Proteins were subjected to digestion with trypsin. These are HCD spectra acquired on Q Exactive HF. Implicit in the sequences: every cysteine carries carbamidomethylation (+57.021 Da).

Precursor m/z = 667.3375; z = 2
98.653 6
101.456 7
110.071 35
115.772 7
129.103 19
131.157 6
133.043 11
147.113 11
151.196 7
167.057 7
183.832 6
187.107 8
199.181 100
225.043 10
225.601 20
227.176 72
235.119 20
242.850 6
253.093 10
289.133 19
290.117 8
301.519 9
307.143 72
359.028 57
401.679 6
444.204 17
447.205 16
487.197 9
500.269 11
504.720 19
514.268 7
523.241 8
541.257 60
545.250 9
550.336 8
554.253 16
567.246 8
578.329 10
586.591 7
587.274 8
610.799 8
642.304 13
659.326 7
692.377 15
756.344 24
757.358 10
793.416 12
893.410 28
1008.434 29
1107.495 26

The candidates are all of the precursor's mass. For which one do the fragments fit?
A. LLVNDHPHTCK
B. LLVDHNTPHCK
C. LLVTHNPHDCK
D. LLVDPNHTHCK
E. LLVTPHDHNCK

The peptide is LLVDHNTPHCK (B).

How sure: 0.99
What each peak is: {"imm(H)": 110.071, "y1-H2O": 129.103, "imm(C(cam))": 133.043, "y1": 147.113, "a2": 199.181, "b2": 227.176, "int(PH)": 235.119, "int(DH)": 253.093, "y2-H2O": 289.133, "y2-NH3": 290.117, "y2": 307.143, "y3": 444.204, "y7^2+": 447.205, "y8^2+": 504.720, "b9^2+": 514.268, "y4": 541.257, "y9-H2O^2+": 545.250, "a5": 550.336, "y9^2+": 554.253, "b5": 578.329, "y10^2+": 610.799, "y5": 642.304, "b6": 692.377, "y6": 756.344, "b7": 793.416, "y7": 893.410, "y8": 1008.434, "y9": 1107.495}